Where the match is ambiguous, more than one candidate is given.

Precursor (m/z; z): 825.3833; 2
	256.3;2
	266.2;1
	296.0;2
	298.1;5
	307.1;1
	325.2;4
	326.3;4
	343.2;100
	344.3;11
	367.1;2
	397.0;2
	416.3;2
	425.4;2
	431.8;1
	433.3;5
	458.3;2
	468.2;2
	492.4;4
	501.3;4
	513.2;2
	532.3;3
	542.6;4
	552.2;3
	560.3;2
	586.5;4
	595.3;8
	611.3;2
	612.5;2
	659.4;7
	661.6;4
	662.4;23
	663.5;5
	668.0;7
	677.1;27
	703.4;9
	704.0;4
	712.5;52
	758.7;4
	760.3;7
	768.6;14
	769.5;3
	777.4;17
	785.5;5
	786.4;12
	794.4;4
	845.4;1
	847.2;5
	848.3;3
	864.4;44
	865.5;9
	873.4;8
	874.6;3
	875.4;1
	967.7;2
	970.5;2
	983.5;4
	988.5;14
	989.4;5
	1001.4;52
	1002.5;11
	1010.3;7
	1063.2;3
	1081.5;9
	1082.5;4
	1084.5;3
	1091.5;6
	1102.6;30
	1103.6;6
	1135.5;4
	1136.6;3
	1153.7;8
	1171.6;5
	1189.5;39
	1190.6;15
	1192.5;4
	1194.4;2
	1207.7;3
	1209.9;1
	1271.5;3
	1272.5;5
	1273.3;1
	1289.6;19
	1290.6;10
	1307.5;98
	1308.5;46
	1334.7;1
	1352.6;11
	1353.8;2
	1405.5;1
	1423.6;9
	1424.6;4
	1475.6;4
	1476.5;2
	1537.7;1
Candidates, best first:
1. LLAYSTHSDCTDPAR, probability 99%
Monoisotopic mass: 1648.7515 Da | Precursor neutral mass: 1648.752 Da
Explained peaks: 298.1 [b_3] | 325.2 [y_3-H2O] | 326.3 [y_3-NH3] | 343.2 [y_3] | 433.3 [a_4] | 458.3 [y_4] | 501.3 [y_9²⁺] | 595.3 [y_11²⁺] | 662.4 [y_6] | 663.5 [y_6 M+1] | 677.1 [y_12²⁺] | 712.5 [y_13²⁺] | 777.4 [y_7] | 786.4 [b_7] | 864.4 [y_8] | 865.5 [y_8 M+1] | 873.4 [b_8] | 970.5 [b_9-H2O] | 988.5 [b_9] | 989.4 [b_9 M+1] | 1001.4 [y_9] | 1002.5 [y_9 M+1] | 1084.5 [y_10-H2O] | 1091.5 [b_10] | 1102.6 [y_10] | 1103.6 [y_10 M+1] | 1171.6 [y_11-H2O] | 1189.5 [y_11] | 1190.6 [y_11 M+1] | 1192.5 [b_11] | 1289.6 [b_12-H2O] | 1290.6 [b_12-H2O M+1] | 1307.5 [b_12] | 1308.5 [b_12 M+1] | 1352.6 [y_12] | 1353.8 [y_12 M+1] | 1423.6 [y_13] | 1424.6 [y_13 M+1] | 1475.6 [b_14] | 1476.5 [b_14 M+1]

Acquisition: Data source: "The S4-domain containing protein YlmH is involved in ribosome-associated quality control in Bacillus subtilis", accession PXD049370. The sample originates from Bacillus subtilis subsp. subtilis str. 168. The sample: strain: 168; material: cells; medium: LB; extract: anti-FLAG affinity pull-down, in-gel tryptic digest. Protease: trypsin. The mass spectrometer was Q Exactive Plus. Low-resolution MS/MS; allow 0.5 m/z on fragment masses.